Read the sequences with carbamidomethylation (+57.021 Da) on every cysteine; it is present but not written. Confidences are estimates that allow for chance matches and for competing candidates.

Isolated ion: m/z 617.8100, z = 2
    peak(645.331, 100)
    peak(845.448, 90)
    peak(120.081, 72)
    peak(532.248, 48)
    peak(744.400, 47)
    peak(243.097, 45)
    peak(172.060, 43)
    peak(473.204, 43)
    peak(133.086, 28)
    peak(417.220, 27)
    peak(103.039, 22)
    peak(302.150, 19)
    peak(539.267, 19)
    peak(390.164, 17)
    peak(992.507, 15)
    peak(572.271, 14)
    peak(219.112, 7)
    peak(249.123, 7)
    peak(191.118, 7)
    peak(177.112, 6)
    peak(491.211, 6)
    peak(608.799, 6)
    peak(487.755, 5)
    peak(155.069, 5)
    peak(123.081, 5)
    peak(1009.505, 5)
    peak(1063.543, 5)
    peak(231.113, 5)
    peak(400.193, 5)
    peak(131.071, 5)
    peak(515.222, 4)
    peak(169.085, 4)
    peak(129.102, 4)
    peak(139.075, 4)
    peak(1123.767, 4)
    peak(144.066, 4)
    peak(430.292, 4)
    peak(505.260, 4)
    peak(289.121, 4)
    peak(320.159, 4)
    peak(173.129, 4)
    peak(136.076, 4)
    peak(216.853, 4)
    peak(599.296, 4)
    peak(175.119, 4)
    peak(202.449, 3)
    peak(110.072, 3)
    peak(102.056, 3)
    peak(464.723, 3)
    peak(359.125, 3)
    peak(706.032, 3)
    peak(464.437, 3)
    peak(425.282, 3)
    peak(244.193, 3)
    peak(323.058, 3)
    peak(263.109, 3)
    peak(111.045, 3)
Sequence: (ac)-EAFTVIDQNR 0.99
Formula: C53H83N15O19; Monoisotopic mass: 1233.5990 Da; Precursor mass error: +5.2 ppm; Share of listed intensity explained: 79%; Cleavages seen: 8 of 9
Peak identities: y5 = 645.331, y7 = 845.448, F immonium = 120.081, y4 = 532.248, y6 = 744.400, b2 = 243.097, b1 = 172.060, b4-H2O = 473.204, y3 = 417.220, int AFT-H2O = 302.150, b3 = 390.164, y8 = 992.507, b5-H2O = 572.271, int AF = 219.112, int FT = 249.123, int AF-CO = 191.118, b4 = 491.211, precursor-H2O^2 = 608.799, y8-H2O^2 = 487.755, y9 = 1063.543, int FT-H2O = 231.113, y3-NH3 = 400.193, y4-NH3 = 515.222, a1 = 144.066, int AFT = 320.159, y1 = 175.119, E immonium = 102.056

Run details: Species of origin: Homo sapiens. Conditions of this sample: strain: HCC1937; material: cells; extract: HLA class I bound peptides (immunoprecipitation); method: Q Exactive. Fragmentation: HCD.